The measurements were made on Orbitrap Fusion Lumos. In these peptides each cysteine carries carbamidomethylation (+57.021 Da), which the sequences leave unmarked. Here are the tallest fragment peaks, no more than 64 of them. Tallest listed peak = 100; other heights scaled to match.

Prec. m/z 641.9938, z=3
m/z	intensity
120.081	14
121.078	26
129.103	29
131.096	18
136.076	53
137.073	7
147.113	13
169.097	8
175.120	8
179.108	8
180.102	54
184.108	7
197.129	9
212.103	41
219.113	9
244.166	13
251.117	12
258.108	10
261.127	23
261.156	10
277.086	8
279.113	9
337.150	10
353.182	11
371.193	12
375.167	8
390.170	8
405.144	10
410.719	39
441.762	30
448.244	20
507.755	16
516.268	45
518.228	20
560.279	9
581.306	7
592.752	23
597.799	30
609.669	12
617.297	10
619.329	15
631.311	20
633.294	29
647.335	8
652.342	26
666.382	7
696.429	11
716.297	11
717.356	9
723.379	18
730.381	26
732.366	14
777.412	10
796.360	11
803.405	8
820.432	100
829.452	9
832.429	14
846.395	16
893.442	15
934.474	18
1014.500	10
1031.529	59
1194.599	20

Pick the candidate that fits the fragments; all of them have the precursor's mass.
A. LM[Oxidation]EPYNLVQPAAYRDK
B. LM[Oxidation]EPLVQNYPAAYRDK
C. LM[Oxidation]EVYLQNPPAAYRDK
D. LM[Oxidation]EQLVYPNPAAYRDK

(D)
Matched b and y ions per candidate: 9 for A, 9 for B, 12 for C and 19 for D.

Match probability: 0.99
Peak annotations: y1 +K 147.11; y4 +YRD 581.31; y5 +A 652.34; y6 +A 723.38; y7 +P 820.43; y7^2 410.72; y8 +N 934.47; y9 +P 1031.53; y9^2 516.27; y10 +Y 1194.60; y10^2 597.80; y11^2 +V 647.34; y14^2 +EQL 832.43; b2 +LM[Oxidation] 261.13; b3 +E 390.17; b4 +Q 518.23; b5 +L 631.31; b6 +V 730.38; b7 +Y 893.44; y1-18 129.10; y7-17 803.41; y9-17 1014.50; y9-17^2 507.76; b2-64 197.13; b6-64 666.38; b7-64 829.45; internal-PA 169.10; internal-PN-28 184.11; internal-PN 212.10; internal-EQ 258.11; internal-M[Oxidation]E 277.09; internal-EQL-18 353.18; internal-EQL 371.19; internal-YPN 375.17; internal-M[Oxidation]EQ 405.14; imm Y 136.08